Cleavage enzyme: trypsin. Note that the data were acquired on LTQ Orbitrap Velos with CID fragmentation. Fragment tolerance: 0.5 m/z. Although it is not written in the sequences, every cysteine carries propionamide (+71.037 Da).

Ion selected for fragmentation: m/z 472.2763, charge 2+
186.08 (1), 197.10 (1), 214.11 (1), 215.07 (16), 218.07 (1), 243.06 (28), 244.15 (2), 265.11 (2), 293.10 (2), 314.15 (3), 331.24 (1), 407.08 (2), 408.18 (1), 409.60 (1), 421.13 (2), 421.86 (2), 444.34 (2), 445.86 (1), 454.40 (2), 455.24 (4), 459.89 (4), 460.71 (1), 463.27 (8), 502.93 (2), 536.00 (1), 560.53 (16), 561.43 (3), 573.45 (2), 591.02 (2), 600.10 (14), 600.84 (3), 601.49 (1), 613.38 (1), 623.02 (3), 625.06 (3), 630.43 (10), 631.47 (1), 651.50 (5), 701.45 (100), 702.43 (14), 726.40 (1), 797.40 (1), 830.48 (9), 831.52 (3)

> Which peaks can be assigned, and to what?
  630.43 y6
  701.45 y7
  830.48 y8
  243.06 b2
  314.15 b3
  215.07 a2
  463.27 precursor-H2O++
  631.47 y6 isotope
  702.43 y7 isotope
  831.52 y8 isotope

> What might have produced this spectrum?
IEAGELIAK, 99%

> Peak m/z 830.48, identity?
The annotation at m/z 830.48 is y8, which stands for the last 8 residues (EAGELIAK), charge 1+.

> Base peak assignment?
m/z 701.45 is y7: the last 7 residues (AGELIAK), charge 1+.

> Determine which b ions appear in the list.
b2 and b3.